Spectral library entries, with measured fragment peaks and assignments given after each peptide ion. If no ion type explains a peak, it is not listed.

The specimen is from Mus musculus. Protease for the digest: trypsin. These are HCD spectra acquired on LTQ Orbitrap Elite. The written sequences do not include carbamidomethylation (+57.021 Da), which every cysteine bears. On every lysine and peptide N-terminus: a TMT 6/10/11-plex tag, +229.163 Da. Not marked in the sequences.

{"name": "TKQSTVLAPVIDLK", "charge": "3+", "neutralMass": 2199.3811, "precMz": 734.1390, "peaks": [[141.102, 32, "int(AP-CO)"], [169.097, 102, "int(AP)"], [169.134, 402, "int(PV-CO)"], [197.129, 292, "int(PV)"], [230.171, 999, "tag ion"], [268.168, 55, "int(APV)"], [310.215, 68, "int(PVI)"], [331.218, 29, "b1"], [376.276, 465, "y1"], [408.775, 49, "b3^2+"], [425.242, 163, "int(PVID)"], [452.288, 249, "b4^2+"], [489.363, 615, "y2"], [493.806, 118, "b5-H2O^2+"], [502.811, 825, "b5^2+"], [543.347, 65, "b6-H2O^2+"], [543.840, 51, "b6-NH3^2+"], [552.346, 883, "b6^2+"], [586.382, 45, "y3-H2O"], [599.891, 39, "b7-H2O^2+"], [604.388, 545, "y3"], [608.888, 570, "b7^2+"], [644.406, 409, "b8^2+"], [688.485, 44, "b2"], [717.473, 482, "y4"], [816.540, 228, "b3"], [903.565, 61, "b4"], [913.593, 523, "y6"], [976.623, 75, "a5"], [984.634, 157, "y7"], [986.617, 42, "b5-H2O"], [1004.624, 176, "b5"], [1075.694, 135, "a6"], [1085.680, 44, "b6-H2O"], [1097.724, 82, "y8"], [1103.681, 201, "b6"], [1188.779, 46, "a7"], [1196.777, 41, "y9"], [1216.769, 152, "b7"], [1287.816, 70, "b8"]]}
Assignment confidence: high, 99%